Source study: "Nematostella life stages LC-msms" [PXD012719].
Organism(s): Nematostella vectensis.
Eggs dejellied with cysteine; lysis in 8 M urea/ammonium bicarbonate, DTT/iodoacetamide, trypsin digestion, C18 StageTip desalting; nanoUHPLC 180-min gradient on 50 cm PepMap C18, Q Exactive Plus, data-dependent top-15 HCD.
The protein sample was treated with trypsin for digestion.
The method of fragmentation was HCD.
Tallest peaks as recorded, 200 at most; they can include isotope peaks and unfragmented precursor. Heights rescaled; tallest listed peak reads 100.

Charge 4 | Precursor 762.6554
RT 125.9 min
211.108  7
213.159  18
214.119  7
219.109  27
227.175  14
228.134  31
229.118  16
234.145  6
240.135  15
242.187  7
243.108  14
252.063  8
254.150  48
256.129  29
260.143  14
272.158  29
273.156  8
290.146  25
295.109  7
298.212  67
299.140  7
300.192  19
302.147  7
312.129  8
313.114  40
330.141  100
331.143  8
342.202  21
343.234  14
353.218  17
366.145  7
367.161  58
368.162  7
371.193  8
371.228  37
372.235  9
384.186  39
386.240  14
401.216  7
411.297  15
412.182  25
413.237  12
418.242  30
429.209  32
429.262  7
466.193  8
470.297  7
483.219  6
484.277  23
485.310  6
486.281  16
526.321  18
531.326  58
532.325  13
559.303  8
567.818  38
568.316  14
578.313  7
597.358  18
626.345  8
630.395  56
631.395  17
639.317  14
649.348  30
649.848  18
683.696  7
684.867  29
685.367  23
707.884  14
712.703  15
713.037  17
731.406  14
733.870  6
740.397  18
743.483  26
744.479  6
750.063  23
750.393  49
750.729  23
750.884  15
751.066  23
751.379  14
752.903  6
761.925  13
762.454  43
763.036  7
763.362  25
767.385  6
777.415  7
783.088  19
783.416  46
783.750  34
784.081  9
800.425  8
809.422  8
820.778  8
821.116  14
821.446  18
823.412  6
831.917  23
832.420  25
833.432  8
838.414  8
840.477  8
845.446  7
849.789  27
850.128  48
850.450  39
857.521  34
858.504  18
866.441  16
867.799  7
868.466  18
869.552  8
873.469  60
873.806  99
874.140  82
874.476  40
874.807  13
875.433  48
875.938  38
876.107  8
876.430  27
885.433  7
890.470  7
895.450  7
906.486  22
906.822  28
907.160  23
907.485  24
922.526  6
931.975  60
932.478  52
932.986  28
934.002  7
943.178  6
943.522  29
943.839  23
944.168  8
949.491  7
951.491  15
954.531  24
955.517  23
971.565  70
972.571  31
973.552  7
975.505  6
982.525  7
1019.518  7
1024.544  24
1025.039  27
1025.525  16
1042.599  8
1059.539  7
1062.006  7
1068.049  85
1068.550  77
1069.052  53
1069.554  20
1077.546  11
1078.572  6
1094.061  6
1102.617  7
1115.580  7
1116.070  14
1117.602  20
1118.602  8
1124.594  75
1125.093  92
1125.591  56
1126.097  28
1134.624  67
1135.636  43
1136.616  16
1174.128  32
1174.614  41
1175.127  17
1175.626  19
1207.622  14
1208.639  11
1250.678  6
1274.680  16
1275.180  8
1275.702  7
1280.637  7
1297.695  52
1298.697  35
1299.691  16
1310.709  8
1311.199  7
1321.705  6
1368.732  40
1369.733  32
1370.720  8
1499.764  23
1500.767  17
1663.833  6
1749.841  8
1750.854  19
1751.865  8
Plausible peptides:
1) SNQVASLVISK(cm)LSYMAYYNNLVLKDR: 0.70
Measured neutral mass: 3046.592 Da
Fragment assignments: b3 = 330.14, y8 = 971.57, y9 = 1134.62, y15²⁺ = 931.98, y4 = 531.33, y5 = 630.40, y10 = 1297.70, y15²⁺+i = 932.48, y12²⁺ = 750.39, y14²⁺ = 875.43, y21³⁺ = 850.13, y19³⁺ = 783.42, y9+i = 1135.64, y19²⁺ = 1174.61, y11 = 1368.73, b3-NH3 = 313.11, y9²⁺ = 567.82, y14²⁺+i = 875.94, VASL internal = 371.23, y10+i = 1298.70, y7 = 857.52, y19³⁺+i = 783.75, b4 = 429.21, y11+i = 1369.73, QV internal = 228.13, y8+i = 972.57, y10²⁺ = 649.35, y3 = 418.24, y11²⁺ = 684.87, y15²⁺+2i = 932.99, y6 = 743.48, b4-NH3 = 412.18, y2 = 290.15, y13²⁺+i = 832.42, y8-NH3 = 954.53, y11²⁺+i = 685.37, y13²⁺ = 831.92, y12 = 1499.76, y9-NH3 = 1117.60, K(cm)L internal = 300.19, y10²⁺+i = 649.85, y20³⁺+i = 821.45, LV internal = 213.16, y5+i = 631.40, y17³⁺+i = 713.04, y12+i = 1500.77, y21²⁺ = 1274.68, y10+2i = 1299.69, y8²⁺ = 486.28, y14-H2O²⁺ = 866.44, y17³⁺ = 712.70, y18-H2O²⁺ = 1116.07, NQ internal = 243.11, y20³⁺ = 821.12, y9²⁺+i = 568.32, y4+i = 532.33, VASL internal+i = 372.24, y19³⁺+2i = 784.08, b3-H2O = 312.13, y21²⁺+i = 1275.18, y9-NH3²⁺ = 559.30, y14 = 1749.84, y9-NH3+i = 1118.60, b3+i = 331.14, y7²⁺ = 429.26, LK internal = 242.19, y16³⁺ = 683.70, a3 = 302.15, b10-NH3 = 982.53, YM internal = 295.11, y3-NH3 = 401.22, y17-H2O²⁺ = 1059.54, y13-NH3²⁺ = 823.41, b5-NH3 = 483.22